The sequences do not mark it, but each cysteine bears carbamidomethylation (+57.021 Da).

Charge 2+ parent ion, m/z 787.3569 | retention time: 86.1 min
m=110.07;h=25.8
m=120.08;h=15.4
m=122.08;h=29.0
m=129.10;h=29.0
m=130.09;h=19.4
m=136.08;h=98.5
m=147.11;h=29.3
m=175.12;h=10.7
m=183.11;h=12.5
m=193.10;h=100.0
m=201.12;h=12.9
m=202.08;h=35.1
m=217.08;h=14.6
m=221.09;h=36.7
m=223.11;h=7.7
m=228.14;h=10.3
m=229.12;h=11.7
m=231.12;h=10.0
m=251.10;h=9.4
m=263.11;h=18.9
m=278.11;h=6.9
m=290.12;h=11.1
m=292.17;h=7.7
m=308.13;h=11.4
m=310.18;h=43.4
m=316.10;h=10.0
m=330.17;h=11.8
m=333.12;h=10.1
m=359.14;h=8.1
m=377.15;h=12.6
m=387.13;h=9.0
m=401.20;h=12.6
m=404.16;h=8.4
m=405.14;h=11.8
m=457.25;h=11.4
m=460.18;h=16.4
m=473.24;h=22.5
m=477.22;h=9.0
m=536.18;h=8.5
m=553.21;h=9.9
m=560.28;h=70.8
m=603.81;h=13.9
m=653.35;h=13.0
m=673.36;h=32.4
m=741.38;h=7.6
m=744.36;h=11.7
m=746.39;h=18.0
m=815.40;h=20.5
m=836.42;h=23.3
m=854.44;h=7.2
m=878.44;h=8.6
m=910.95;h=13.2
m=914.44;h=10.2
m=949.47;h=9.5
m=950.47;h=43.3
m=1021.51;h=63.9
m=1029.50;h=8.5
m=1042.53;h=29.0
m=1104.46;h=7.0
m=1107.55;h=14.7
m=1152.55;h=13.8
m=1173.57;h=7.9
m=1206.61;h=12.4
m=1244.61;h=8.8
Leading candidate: GYSNMANYISYYK [99%]
Mods: none; Formula: C72H100N16O22S; Calculated mass: 1572.6919 Da; Matched intensity: 63%; Backbone bonds with an ion: 11 of 12; Protein match: Hemelipoglycoprotein, putative (IscW_ISCW012424, B7QGE3); Neutral mass: 1572.699 Da
Ion assignments:
* 129.10 = y1-H2O
* 130.09 = y1-NH3
* 136.08 = imm. Y
* 147.11 = y1
* 183.11 = internal-IS-H2O
* 193.10 = a2
* 201.12 = internal-IS
* 202.08 = internal-SN
* 221.09 = b2
* 223.11 = internal-YS-CO
* 251.10 = internal-YS
* 278.11 = internal-NY
* 290.12 = b3-H2O
* 292.17 = y2-H2O
* 308.13 = b3
* 310.18 = y2
* 333.12 = internal-SNM
* 404.16 = b4-H2O
* 405.14 = b4-NH3
* 473.24 = y3
* 536.18 = b5-NH3
* 553.21 = b5
* 560.28 = y4
* 673.36 = y5
* 836.42 = y6
* 950.47 = y7
* 1021.51 = y8
* 1152.55 = y9

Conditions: Species listed for the study: Ixodes scapularis and Oryctolagus cuniculus. Experimental condition: extract: urea protein extract, trypsin digest. Digestion of the proteins employed trypsin. Measurements were performed with Q Exactive HF as the instrument.